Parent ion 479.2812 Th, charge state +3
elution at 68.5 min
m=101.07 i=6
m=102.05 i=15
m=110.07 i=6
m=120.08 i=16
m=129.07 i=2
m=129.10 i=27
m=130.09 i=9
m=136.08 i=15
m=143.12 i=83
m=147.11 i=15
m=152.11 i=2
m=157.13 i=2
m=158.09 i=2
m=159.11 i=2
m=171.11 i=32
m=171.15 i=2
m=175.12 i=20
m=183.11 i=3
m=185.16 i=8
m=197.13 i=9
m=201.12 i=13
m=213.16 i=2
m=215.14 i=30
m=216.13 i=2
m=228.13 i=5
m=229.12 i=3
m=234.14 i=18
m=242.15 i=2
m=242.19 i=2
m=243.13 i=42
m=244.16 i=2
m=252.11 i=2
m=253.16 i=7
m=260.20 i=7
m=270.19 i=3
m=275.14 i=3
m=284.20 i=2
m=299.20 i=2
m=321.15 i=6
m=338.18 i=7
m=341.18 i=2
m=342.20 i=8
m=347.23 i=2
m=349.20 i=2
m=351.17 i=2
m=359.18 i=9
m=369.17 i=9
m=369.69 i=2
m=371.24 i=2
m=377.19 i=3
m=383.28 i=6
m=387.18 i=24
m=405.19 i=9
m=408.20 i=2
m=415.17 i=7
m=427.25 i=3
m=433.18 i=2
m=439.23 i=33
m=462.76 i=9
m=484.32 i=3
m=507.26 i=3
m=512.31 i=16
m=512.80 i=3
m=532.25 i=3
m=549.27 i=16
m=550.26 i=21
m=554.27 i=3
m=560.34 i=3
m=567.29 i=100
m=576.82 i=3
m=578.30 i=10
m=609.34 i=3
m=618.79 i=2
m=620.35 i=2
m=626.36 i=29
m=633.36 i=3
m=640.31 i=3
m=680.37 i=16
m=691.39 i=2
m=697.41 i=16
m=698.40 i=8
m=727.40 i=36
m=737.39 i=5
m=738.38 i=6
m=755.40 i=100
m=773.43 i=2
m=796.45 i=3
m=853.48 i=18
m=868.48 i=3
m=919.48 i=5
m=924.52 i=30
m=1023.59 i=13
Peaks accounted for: 102.05: imm E | 110.07: imm H | 129.10: y1-H2O | 130.09: y1-NH3 | 143.12: a2 | 147.11: y1 | 171.11: b2 | 215.14: y4-NH3++ | 216.13: y2-H2O | 228.13: internal-VAG | 234.14: y2 | 284.20: b3 | 342.20: internal-VLE | 347.23: y3 | 349.20: y6++ | 351.17: internal-VHN | 408.20: internal-GVHN | 427.25: y8++ | 462.76: y9++ | 512.31: b5 | 560.34: y5 | 576.82: y11++ | 633.36: y12++ | 680.37: y6-NH3 | 853.48: y8 | 924.52: y9 | 1023.59: y10
Putative IDs:
1. AVLEVAGVHNVLSK	confident
Mods: none | Chemical formula: C64H110N18O19 | Theoretical neutral mass: 1434.8195 Da | Explained intensity: 35% | Backbone bonds with an ion: 10 of 13 | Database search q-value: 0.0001 | Source protein: Small ribosomal subunit protein uS5 (rpsE, Q9KP01) | Observed mass: 1434.822 Da | Residues the ladder does not order: A1-V2, G7-V8, N10-V11

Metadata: The sample comes from Vibrio cholerae O1 biovar El Tor str. N16961. Co-immunoprecipitation proteomics to identify proteins binding the small protein VcdP in Vibrio cholerae. Wild-type cells carrying an empty vector control or a SPA-tagged VcdP over-expression plasmid were pulled down with anti-FLAG antibody, in three replicates each. Recorded for this sample: material: cell lysate immunoprecipitate; genotype: wild type with SPA-tagged vcdP over-expression plasmid; treatment: anti-FLAG pull-down; medium: LB; time: mid-log phase. Proteolytic enzyme: trypsin. MS instrument: Q Exactive Plus | fragmentation: HCD.